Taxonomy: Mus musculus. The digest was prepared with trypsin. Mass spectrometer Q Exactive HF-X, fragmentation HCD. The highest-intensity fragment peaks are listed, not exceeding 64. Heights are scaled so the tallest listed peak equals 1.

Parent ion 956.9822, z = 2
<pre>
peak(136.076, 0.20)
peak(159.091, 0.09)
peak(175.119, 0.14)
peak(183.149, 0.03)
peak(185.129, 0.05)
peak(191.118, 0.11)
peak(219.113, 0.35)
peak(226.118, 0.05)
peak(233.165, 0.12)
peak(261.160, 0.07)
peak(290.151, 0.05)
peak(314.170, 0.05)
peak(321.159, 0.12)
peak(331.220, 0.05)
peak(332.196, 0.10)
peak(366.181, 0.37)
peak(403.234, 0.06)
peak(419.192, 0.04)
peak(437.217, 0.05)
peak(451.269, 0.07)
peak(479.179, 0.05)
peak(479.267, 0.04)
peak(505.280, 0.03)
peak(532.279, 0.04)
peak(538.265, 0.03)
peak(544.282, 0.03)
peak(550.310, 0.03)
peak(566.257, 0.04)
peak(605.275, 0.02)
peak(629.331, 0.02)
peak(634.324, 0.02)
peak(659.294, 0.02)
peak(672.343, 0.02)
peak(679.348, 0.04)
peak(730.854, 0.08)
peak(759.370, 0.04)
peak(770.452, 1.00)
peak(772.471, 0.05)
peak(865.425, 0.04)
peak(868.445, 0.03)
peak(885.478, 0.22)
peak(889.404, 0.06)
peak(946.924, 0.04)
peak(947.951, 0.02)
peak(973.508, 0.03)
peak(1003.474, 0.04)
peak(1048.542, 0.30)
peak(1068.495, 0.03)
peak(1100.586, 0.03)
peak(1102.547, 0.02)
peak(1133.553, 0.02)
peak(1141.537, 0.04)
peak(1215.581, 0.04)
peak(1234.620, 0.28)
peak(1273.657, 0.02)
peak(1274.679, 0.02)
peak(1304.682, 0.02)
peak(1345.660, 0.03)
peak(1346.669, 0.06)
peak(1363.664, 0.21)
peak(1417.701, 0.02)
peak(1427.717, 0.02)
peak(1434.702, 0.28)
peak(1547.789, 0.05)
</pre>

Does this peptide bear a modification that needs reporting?
The answer is no.

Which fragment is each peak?
175.119 is y1+ +R; 770.452 is y7+; 885.478 is y8+ +D; 1048.542 is y9+ +Y; 1234.620 is y10+ +W; 1363.664 is y11+ +E; 1434.702 is y12+ +A; 1547.789 is y13+ +I; 219.113 is b2+ +FA; 366.181 is b3+ +F; 479.267 is b4+ +I; 679.348 is b6+ +AE; 865.425 is b7+ +W; 868.445 is y8-NH3+; 1345.660 is y11-H2O+; 191.118 is a2+; 451.269 is a4+; 185.129 is int(IA); 233.165 is int(FI-CO); 261.160 is int(FI); 314.170 is int(IAE); 332.196 is int(AFI); 403.234 is int(AFIA); 136.076 is imm. Y; 159.091 is imm. W

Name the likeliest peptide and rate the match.
  FAFIAEWYDPNASLLR: 99%

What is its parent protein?
Nucleoside diphosphate kinase homolog 7 (Nme7, Q9QXL8), residues 26 to 41.

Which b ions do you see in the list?
b2, b3, b4, b6 and b7.

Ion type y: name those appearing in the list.
y1, y7, y8, y9, y10, y11, y12 and y13.

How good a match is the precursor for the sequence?
Theoretical m/z = 956.9832, thus error = -1.1 ppm.